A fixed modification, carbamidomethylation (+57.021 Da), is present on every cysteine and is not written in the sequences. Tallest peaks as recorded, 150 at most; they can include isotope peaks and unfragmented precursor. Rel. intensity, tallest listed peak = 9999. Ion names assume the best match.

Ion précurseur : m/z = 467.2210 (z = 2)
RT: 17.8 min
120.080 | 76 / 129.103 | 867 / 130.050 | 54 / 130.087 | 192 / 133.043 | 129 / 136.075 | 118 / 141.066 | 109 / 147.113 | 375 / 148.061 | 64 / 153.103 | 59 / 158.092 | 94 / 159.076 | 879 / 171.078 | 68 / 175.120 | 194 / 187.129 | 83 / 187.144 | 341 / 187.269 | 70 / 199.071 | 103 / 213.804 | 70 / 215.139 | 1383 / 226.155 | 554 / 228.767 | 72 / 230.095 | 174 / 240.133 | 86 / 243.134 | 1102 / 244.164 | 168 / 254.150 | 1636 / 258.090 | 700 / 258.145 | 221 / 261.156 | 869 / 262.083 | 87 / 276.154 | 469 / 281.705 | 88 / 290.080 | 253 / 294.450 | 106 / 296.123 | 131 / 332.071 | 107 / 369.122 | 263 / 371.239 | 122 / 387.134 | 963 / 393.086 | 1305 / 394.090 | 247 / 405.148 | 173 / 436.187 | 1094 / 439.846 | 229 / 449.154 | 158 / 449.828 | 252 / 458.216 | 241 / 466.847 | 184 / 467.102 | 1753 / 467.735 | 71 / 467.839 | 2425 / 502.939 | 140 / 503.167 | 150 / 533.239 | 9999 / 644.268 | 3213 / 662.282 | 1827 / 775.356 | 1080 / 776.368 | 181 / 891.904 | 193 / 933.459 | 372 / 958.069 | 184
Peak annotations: 147.11 y1 | 276.15 y2 | 436.19 y3 | 533.24 y4 | 662.28 y5 | 159.08 b2 | 129.10 y1-18 | 130.09 y1-17 | 258.15 y2-18 | 644.27 y5-18 | 141.07 b2-18 | 254.15 b3-18 | 244.16 a3 | 458.22 p-18(2+) | 187.14 int(TI-28) | 215.14 int(TI) | 230.10 int(PC-28) | 243.13 int(IE) | 258.09 int(PC) | 262.08 int(CE-28) | 290.08 int(CE) | 369.12 int(EPC-18) | 387.13 int(EPC) | 133.04 imm C(cam)
Likeliest peptide: GTIEPCEK
Estimated probability: 99%
Chemical formula: C38H64N10O15S | Monoisotopic mass: 932.4273 Da | Explained intensity: 68% | Bonds covered: 6 of 7 | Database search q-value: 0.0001 | Protein: Heat shock protein 70 (PF3D7_1134000, Q8II24) | Species: Plasmodium falciparum | Residues the ladder does not order: G1-T2

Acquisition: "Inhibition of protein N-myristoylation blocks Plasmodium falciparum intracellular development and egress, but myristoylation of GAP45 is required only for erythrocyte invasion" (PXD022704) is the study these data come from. Derived from Plasmodium falciparum 3D7. Experimental condition: strain: 3D7; material: schizont-stage parasites (saponin-lysed infected erythrocytes); treatment: vehicle (DMSO); time: 11 hours labelling, 34 to 45 hours post-invasion; medium: RPMI 1640 with Albumax II; extract: YnMyr-labelled proteins, neutravidin enriched. Proteolysis was carried out with trypsin. Measured on Q Exactive.